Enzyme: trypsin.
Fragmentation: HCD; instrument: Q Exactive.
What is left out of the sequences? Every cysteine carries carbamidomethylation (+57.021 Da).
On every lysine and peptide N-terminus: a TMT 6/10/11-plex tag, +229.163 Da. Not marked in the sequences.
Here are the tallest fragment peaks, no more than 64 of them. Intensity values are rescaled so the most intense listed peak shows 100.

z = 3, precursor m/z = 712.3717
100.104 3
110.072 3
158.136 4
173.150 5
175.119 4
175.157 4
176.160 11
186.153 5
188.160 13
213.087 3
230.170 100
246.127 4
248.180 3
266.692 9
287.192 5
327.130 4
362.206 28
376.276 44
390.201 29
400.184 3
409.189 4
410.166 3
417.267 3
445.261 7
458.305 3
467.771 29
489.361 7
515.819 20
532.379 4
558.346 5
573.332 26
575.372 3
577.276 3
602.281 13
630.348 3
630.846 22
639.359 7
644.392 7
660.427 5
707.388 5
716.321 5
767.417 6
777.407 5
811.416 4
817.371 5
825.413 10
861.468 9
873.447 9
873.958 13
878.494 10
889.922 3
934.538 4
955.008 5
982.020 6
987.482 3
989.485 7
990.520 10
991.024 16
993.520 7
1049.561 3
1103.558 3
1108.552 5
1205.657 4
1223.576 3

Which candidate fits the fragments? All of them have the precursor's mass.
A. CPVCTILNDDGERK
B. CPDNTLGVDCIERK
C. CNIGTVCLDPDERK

B fits best. b and y ions matched in the spectrum: 5 for A, 13 for B and 5 for C.

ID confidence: secure, 99%
Fragment matches: 230.170 = cleaved tag | 266.692 = y2 2+ | 327.130 = PDN internal | 362.206 = a1 | 376.276 = y1 | 390.201 = b1 | 467.771 = y5 2+ | 532.379 = y2 | 602.281 = b3 | 644.392 = y3-NH3 | 716.321 = b4 | 767.417 = y11 2+ | 817.371 = b5 | 934.538 = y5 | 987.482 = b7 | 1049.561 = y6 | 1205.657 = y8